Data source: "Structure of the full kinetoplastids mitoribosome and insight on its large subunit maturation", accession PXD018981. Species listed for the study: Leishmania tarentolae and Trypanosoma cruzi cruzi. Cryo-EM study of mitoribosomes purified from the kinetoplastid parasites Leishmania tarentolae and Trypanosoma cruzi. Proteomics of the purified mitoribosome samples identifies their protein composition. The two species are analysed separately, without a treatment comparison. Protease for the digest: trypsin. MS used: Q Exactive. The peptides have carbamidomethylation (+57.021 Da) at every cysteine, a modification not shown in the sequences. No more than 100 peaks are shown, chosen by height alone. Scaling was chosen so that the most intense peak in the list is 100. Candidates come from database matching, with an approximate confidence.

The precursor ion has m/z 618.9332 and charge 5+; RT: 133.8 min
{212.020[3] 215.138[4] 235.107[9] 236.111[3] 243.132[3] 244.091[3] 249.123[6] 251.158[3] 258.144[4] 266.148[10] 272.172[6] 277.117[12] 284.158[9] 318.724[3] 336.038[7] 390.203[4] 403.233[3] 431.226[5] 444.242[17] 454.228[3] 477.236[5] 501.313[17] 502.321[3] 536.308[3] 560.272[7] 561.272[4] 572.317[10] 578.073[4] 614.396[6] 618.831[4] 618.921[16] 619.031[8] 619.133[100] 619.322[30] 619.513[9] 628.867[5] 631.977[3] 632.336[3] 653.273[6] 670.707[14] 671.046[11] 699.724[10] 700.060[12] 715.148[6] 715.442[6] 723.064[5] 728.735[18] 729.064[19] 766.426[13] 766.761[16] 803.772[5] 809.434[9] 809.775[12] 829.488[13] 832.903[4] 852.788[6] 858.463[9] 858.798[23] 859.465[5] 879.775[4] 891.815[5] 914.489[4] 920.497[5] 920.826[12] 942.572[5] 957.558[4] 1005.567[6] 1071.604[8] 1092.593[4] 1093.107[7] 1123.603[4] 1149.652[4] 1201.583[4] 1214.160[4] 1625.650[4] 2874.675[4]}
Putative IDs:
#1 SFPSVFELSSPSRWNIGKELNTLTKPR [firm]
PTMs: none
Matched intensity: 53%
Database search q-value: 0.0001
Observed mass: 3089.630 Da
Identified fragments: 215.138 TL internal | 235.107 b2 | 236.111 b2 M+1 | 243.132 EL internal | 249.123 FE-CO internal | 251.158 y4 2+ | 258.144 KE internal | 266.148 PSV-H2O internal | 272.172 y2 | 277.117 FE internal | 284.158 PSV internal | 390.203 FEL internal | 431.226 FPSV internal | 477.236 FELS internal | 501.313 y4 | 502.321 y4 M+1 | 536.308 y9 2+ | 560.272 PSVFE internal | 561.272 PSVFE internal M+1 | 614.396 y5 | 628.867 y11 2+ | 670.707 y17 3+ | 671.046 y17 3+ M+1 | 699.724 y18 3+ | 700.060 y18 3+ M+1 | 715.442 y6 | 728.735 y19 3+ | 729.064 y19 3+ M+1 | 766.426 y20 3+ | 766.761 y20 3+ M+1 | 809.434 y21 3+ | 809.775 y21 3+ M+1 | 829.488 y7 | 858.463 y22 3+ | 858.798 y22 3+ M+1 | 920.497 y24 3+ | 920.826 y24 3+ M+1 | 942.572 y8 | 1005.567 y17 2+ | 1071.604 y9 | 1092.593 y19 2+